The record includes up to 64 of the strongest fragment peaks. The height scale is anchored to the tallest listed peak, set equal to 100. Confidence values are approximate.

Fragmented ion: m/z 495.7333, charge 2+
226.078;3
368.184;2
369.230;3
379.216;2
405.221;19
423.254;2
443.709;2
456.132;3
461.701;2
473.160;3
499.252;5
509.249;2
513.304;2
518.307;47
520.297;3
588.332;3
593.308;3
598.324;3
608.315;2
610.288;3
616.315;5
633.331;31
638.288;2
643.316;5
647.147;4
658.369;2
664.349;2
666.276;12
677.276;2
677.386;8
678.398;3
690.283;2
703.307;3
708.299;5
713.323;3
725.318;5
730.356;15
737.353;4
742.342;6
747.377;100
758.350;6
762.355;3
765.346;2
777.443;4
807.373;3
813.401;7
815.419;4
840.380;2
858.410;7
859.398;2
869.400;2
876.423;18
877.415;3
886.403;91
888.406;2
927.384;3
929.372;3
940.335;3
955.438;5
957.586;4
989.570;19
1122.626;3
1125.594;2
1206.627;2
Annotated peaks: 405.221 -> y3, 518.307 -> y4, 633.331 -> y5, 747.377 -> y6, 876.423 -> y7, 473.160 -> b4, 742.342 -> b6, 616.315 -> y5-NH3, 730.356 -> y6-NH3, 858.410 -> y7-H2O, 859.398 -> y7-NH3, 226.078 -> b2-H2O, 456.132 -> b4-NH3, 725.318 -> b6-NH3, 499.252 -> int NDIR, 877.415 -> y7 M+1
Interpretation: NENDIRVM (0.99)
Modified residues: none
Molecular formula: C39H67N13O15S
Matched intensity: 51%
Protein: CUGBP Elav-like family member 2 (CELF2, O95319)
Species: Homo sapiens
Neutral mass: 989.452 Da

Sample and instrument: This sample is of Homo sapiens origin. Conditions of this sample: material: pleural effusion cells; clinical group: epithelioid malignant pleural mesothelioma; extract: HLA class I peptides (W6/32 immunoprecipitation). Protease treatment was omitted before the peptides were measured. Instrument = Bruker Daltonics timsTOF series.